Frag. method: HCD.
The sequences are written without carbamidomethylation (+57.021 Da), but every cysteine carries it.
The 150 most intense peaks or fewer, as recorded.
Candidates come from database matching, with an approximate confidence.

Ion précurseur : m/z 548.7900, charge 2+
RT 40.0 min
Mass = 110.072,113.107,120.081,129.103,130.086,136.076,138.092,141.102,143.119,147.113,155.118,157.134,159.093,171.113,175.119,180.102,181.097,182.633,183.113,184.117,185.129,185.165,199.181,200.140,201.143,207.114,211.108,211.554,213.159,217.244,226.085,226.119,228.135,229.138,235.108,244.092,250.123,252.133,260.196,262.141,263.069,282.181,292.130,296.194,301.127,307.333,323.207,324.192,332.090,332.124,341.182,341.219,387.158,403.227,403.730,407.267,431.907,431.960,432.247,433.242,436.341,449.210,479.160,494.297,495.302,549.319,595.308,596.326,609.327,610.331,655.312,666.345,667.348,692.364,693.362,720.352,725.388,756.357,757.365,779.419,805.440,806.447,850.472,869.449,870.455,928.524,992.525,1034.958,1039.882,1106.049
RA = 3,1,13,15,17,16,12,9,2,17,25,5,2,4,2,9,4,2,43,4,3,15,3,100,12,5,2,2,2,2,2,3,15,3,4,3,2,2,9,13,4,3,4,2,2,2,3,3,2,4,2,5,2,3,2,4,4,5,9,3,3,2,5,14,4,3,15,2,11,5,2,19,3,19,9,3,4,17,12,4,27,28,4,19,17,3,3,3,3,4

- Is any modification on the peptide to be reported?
  Yes. The peptide carries the following: oxidation on M4.

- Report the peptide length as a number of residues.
  It contains 9 residues.

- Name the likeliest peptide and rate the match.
  NLLM[Oxidation]DSFIK
Confidence: high

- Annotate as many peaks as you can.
  y1 (147.11) | y2 (260.20) | y3 (407.27) | y4 (494.30) | y5 (609.33) | y6 (756.36) | y7 (869.45) | b2 (228.14) | b3 (341.22) | y1-H2O (129.10) | y1-NH3 (130.09) | y6-CH4SO (692.36) | b2-NH3 (211.11) | b3-H2O (323.21) | b3-NH3 (324.19) | a2 (200.14) | immonium F (120.08) | a2 iso1 (201.14) | b2 iso1 (229.14) | y4 iso1 (495.30) | y5 iso1 (610.33) | y6-CH4SO iso1 (693.36) | y6 iso1 (757.37) | y7 iso1 (870.46)

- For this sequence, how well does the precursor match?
  Calculation gives m/z 548.7890, hence an error of +1.8 ppm.

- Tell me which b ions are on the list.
  b2 and b3.